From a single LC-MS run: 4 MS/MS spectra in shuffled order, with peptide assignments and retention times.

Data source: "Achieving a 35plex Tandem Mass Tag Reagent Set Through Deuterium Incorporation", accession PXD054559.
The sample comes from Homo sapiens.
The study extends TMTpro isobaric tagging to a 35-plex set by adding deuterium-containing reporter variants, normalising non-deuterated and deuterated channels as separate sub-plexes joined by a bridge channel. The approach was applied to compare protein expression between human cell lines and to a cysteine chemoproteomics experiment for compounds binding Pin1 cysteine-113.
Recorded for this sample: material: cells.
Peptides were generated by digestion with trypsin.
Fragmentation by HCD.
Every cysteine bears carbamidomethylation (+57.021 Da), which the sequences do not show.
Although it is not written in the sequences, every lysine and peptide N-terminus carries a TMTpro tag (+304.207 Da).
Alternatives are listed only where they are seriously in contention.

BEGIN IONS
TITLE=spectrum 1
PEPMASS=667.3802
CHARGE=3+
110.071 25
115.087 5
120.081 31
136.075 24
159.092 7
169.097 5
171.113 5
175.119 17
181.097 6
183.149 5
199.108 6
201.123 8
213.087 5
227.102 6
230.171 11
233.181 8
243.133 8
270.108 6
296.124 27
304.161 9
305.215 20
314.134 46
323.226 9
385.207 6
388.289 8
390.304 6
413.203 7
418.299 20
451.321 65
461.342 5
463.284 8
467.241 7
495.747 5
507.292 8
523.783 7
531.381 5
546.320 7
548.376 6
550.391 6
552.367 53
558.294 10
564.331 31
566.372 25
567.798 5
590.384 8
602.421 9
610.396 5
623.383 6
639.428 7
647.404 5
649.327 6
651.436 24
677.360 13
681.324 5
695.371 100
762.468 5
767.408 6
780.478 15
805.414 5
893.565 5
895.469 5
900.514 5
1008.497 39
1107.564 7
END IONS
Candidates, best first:
- SATMPTDVLEVTK: secure, 99%
Assignments: b4 = 695.37; y1 = 451.32; y2 = 552.37; internal PTD = 314.13; b7 = 1008.50; b3 = 564.33; internal PTD-H2O = 296.12; y3 = 651.44; intact tag = 305.22; y4 = 780.48; b4-H2O = 677.36; internal LE = 243.13; internal VT = 201.12; b2 = 463.28; b8 = 1107.56; b3-H2O = 546.32; internal PTDV = 413.20; internal PT-H2O = 181.10; internal PT = 199.11; y5 = 893.57; internal PT-CO = 171.11; y4-H2O = 762.47
Elution time: 67.4 minutes

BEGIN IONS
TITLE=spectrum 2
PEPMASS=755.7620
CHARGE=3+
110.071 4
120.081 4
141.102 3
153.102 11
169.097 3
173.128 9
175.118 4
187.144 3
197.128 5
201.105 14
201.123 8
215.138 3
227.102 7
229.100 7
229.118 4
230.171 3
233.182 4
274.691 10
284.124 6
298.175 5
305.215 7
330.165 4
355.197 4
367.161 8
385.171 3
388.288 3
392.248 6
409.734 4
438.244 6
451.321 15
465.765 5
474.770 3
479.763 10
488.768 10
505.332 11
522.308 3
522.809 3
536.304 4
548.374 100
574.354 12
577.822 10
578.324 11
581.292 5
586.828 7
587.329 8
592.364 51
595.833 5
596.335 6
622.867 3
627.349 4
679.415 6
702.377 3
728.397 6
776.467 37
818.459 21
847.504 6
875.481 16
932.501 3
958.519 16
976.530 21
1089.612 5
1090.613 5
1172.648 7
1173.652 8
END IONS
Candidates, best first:
- SLSPEGTLTVEAPMPK: secure, 99%
Assignments: y2 = 548.37; b3 = 592.36; y4 = 776.47; b5 = 818.46; b7 = 976.53; b7-H2O = 958.52; b6 = 875.48; y1 = 451.32; internal PM-CO = 201.11; b3-H2O = 574.35; b2 = 505.33; y2^2 = 274.69; internal LS-CO = 173.13; b9-H2O M+1 = 1173.65; internal LS = 201.12; b9-H2O = 1172.65; internal PM = 229.10; internal PE = 227.10; intact tag = 305.22; y3 = 679.42; b1 = 392.25; internal PEG = 284.12; y5 = 847.50; internal TL-H2O = 197.13; b8 M+1 = 1090.61; internal LSP = 298.18; b8 = 1089.61; internal VE = 229.12; internal TVE = 330.17; internal TL = 215.14; internal PEGT = 385.17; internal TL-CO = 187.14; internal AP = 169.10; internal AP-CO = 141.10
Elution time: 68.4 minutes

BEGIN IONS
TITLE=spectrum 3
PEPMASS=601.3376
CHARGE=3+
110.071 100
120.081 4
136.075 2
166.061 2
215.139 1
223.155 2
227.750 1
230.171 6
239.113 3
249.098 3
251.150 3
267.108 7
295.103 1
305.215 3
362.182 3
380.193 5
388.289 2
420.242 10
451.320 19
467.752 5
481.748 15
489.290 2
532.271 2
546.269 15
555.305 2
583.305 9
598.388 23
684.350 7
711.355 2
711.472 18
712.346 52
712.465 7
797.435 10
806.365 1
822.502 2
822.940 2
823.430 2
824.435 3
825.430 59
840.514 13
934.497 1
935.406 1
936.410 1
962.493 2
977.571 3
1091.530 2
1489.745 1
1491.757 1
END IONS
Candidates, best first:
- DYELHELFK: secure, 99%
Assignments: immonium H = 110.07; b4 = 825.43; b3 = 712.35; y2 = 598.39; y1 = 451.32; y3 = 711.47; b5^2 = 481.75; b6^2 = 546.27; y4 = 840.51; b1 = 420.24; a4 = 797.44; b2 = 583.31; a3 = 684.35; internal HE = 267.11; internal ELH = 380.19; immonium F = 120.08; internal HE-CO = 239.11; internal LH = 251.15; intact tag = 305.22; y5 = 977.57; internal ELH-H2O = 362.18; internal HE-H2O = 249.10; b5 = 962.49; b6 = 1091.53; y5^2 = 489.29; immonium Y = 136.08; a2 = 555.31; internal LH-CO = 223.16; y4-H2O = 822.50; a5 = 934.50
Elution time: 59.9 minutes

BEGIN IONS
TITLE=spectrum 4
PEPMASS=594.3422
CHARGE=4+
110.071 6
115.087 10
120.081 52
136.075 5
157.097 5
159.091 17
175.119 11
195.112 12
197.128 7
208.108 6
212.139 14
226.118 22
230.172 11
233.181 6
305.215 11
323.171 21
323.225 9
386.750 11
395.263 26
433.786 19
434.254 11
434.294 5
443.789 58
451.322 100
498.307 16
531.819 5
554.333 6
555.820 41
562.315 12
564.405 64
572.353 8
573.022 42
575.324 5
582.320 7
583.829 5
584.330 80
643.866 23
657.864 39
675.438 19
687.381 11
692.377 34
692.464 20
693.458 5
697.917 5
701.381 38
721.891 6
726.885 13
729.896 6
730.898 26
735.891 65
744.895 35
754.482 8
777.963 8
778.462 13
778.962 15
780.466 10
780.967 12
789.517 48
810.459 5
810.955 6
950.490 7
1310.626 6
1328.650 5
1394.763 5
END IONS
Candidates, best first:
- EKEN(deam)GFSSPPQIK: secure, 99%
Assignments: y1 = 451.32; b5^2 = 584.33; b8-H2O^2 = 735.89; y2 = 564.41; y5^2 = 443.79; immonium F = 120.08; y4 = 789.52; b4^2 = 555.82; b6^2 = 657.86; b7^2 = 701.38; b8^2 = 744.90; b7-H2O^2 = 692.38; y4^2 = 395.26; internal PQ = 226.12; internal PPQ = 323.17; y3 = 692.46; y3-NH3 = 675.44; b2^2 = 433.79; b3^2 = 498.31; internal PP = 195.11; intact tag = 305.22; y4-NH3^2 = 386.75; b1 = 434.25; y1-NH3 = 434.29; b5-H2O^2 = 575.32
Elution time: 42.1 minutes